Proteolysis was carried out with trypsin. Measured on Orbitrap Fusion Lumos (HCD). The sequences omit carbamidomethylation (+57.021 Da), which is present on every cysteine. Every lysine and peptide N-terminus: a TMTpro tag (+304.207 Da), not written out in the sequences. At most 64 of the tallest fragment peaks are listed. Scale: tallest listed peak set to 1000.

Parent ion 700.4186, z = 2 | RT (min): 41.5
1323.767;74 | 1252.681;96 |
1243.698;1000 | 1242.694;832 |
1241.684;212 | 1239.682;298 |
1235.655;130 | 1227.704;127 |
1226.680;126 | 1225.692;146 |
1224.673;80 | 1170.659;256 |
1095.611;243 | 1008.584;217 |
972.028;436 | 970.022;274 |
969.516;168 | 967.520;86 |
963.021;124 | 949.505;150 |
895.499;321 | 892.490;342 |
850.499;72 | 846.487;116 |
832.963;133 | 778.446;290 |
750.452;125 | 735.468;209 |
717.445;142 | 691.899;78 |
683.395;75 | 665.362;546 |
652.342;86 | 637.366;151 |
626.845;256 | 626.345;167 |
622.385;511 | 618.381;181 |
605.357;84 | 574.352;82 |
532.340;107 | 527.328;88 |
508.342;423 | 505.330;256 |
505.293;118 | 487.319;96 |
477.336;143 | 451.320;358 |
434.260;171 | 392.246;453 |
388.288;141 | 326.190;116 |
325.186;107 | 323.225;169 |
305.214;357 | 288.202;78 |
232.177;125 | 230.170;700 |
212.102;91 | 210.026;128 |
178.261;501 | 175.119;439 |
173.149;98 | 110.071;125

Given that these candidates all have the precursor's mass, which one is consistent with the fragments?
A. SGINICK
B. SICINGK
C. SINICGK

B - SICINGK.

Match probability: 0.99
Annotation: 305.214 (cleaved tag); 392.246 (b1); 451.320 (y1); 477.336 (a2); 487.319 (b2-18); 505.330 (b2); 508.342 (y2); 605.357 (y3-17); 622.385 (y3); 637.366 (a3); 665.362 (b3); 691.899 (p-17(2+)); 735.468 (y4); 750.452 (a4); 778.446 (b4); 892.490 (b5); 895.499 (y5); 949.505 (b6); 1008.584 (y6)